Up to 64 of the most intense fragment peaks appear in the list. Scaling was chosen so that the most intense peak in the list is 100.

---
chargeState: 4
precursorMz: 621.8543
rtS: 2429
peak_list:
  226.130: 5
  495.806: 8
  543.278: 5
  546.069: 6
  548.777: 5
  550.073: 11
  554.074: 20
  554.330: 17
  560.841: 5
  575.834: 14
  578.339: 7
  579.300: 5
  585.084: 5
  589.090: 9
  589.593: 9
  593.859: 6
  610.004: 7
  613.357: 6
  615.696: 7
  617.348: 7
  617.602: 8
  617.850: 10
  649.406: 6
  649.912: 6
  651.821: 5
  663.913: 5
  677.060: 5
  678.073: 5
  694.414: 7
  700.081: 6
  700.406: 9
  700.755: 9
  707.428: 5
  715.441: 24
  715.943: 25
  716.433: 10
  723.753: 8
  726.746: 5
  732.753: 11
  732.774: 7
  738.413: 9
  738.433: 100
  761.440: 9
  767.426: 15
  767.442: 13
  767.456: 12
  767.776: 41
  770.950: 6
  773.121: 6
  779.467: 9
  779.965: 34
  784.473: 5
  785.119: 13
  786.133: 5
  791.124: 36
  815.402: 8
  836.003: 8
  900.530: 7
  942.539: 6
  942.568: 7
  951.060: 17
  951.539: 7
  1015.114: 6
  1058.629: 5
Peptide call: [Acetyl]-AASPSKTEIQTIFKRLRAIPTN (very high)
Mods: acetylation on the N-terminus | Calculated monoisotopic mass: 2483.3860 Da | Matched intensity: 49% | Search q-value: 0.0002 | Protein: ADP-ribosylation factor GTPase-activating protein 2 (Arfgap2, Q99K28) | Order not shown by the fragments: T11-R15, L16-N22
Assignments: y19+++ at 738.433; y21+++ at 791.124; y12++ iso1 at 715.943; y12++ at 715.441; y19++++ at 554.074; y19++++ iso1 at 554.330; y16++ at 951.060; y20++++ at 575.834; y20+++ at 767.442; parent-NH3++++ iso1 at 617.850; y13++ at 779.467; y14++ at 836.003; parent-NH3++++ at 617.602; y15++ at 900.530; parent-H2O++++ at 617.348; y17++ at 1015.114; y13-NH3++ at 770.950; y16-NH3++ at 942.539; y18++ at 1058.629; y17+++ at 677.060; y7 at 784.473; internal PSKTE at 543.278

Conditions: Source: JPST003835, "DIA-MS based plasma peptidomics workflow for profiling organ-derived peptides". Organism(s): Mus musculus. Experimental condition: material: liver; extract: endogenous peptide extract. Enzyme: none (no digestion step). Mass spectrometer: timsTOF HT.